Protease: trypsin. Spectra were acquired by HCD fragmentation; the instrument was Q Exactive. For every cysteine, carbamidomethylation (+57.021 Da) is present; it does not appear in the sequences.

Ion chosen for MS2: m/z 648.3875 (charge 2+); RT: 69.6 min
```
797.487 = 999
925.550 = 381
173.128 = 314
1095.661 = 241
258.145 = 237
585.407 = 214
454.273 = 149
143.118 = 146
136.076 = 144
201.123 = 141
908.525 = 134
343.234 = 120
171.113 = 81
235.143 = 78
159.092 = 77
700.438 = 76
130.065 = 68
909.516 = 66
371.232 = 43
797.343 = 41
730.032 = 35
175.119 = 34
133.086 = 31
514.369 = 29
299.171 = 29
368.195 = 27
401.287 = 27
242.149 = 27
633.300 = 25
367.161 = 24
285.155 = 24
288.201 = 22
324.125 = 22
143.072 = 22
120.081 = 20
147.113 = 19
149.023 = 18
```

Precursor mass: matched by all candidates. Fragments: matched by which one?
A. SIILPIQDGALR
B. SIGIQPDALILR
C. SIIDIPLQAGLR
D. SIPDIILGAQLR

B
Matching the b and y ions to the spectrum gives 4 for A, 12 for B, 4 for C and 4 for D.

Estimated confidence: near certain
Matched peaks: 797.487 [y7], 925.550 [y8], 173.128 [a2], 1095.661 [y10], 258.145 [b3], 585.407 [y5], 454.273 [y8-H2O²⁺], 143.118 [internal IG-CO], 201.123 [b2], 908.525 [y8-NH3], 343.234 [a4], 171.113 [internal IG], 700.438 [y6], 371.232 [b4], 175.119 [y1], 514.369 [y4], 299.171 [internal GIQ], 401.287 [y3], 242.149 [internal IQ], 288.201 [y2]